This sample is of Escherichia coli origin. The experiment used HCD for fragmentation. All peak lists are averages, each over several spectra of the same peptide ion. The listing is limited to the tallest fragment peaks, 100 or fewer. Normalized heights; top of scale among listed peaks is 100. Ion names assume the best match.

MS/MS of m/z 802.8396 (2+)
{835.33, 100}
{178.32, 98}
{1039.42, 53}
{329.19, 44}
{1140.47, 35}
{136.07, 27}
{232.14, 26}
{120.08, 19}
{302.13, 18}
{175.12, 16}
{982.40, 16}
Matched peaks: {"y1 +R": 175.12, "y2 +G": 232.14, "y7": 835.33, "y8 +F": 982.40, "y9 +G": 1039.42, "y10 +T": 1140.47, "b3 +VSD": 302.13, "imm(F)": 120.08, "imm(Y)": 136.07}
Proposed peptides:
1. VSDYTGFPEMMDGR	99%
Modifications: none; Elemental formula: C68H101N17O24S2; Explained intensity: 69%; Species: Escherichia coli; Stretches of unproven order: V1-D3, P8-D12